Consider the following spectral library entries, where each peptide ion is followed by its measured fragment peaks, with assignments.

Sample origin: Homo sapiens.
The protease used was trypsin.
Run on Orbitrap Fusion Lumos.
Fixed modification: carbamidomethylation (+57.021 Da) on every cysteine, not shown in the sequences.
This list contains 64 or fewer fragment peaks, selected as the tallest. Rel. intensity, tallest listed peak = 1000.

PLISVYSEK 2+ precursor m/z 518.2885
102.055 / 28 Imm-E
110.071 / 28
120.080 / 32
129.102 / 76 y1-18
130.086 / 34 y1-17
136.075 / 68 Imm-Y
147.112 / 77 y1
157.097 / 154
159.092 / 103
167.081 / 108
170.060 / 65
173.128 / 38 internal IS-28
175.119 / 105
183.149 / 940 a2
185.092 / 213
199.180 / 30
201.123 / 59 internal IS
211.144 / 619 b2
217.082 / 64 internal SE
229.155 / 99
234.145 / 26
245.077 / 47
255.149 / 51
258.145 / 41 y2-18
272.176 / 60
276.155 / 54 y2
280.166 / 71
282.182 / 48
288.204 / 22
298.176 / 68
324.228 / 69 b3
350.171 / 30 internal SVY
363.188 / 178 y3
369.215 / 25
375.236 / 31
393.249 / 28 b4-18
411.260 / 32 b4
444.283 / 33
479.925 / 28
480.257 / 62
483.256 / 39
498.250 / 23
526.251 / 185 y4
538.299 / 128
548.237 / 25
625.319 / 105 y5
629.325 / 48
667.341 / 143
671.357 / 38
694.346 / 33 y6-18
700.363 / 69
712.351 / 616 y6
738.378 / 438
806.446 / 25
807.432 / 68 y7-18
815.390 / 44
820.433 / 30
825.435 / 1000 y7
851.462 / 280
902.420 / 70
920.495 / 48
921.484 / 32 y8-17
938.505 / 820
948.478 / 29
Confidence in the match: 99%